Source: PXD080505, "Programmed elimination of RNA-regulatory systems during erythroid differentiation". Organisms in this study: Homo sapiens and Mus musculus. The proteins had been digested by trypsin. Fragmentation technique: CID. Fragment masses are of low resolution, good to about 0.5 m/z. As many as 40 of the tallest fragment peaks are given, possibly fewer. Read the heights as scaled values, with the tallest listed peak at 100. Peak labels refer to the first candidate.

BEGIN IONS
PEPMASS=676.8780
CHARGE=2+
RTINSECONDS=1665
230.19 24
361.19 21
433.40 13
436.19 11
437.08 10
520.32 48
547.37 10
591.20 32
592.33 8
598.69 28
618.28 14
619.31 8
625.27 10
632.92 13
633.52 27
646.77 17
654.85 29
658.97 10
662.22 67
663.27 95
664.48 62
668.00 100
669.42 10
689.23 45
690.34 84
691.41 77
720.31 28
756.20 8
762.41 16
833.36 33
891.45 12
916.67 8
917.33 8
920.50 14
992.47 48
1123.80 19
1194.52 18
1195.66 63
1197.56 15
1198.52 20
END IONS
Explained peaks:
y2+: 433.40
y3+: 520.32
y4+: 633.52
y5+: 762.41
y6+: 891.45
y7+: 992.47
b1+: 361.19
b3+: 591.20
b4+: 720.31
b5+: 833.36
b6+: 920.50
prec-H2O++: 668.00
b3+ iso1: 592.33
Interpretation: [TMT6plex]-MTEELSGK[TMT6plex]
Assignment confidence: 99%
Runners-up: none
Modifications: a TMT 6/10/11-plex tag on the N-terminus and a TMT 6/10/11-plex tag on K8
Calculated monoisotopic mass: 1351.7423 Da
Explained intensity: 34%
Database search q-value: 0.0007
Precursor neutral mass: 1351.741 Da
Residues the ladder does not order: G7-K8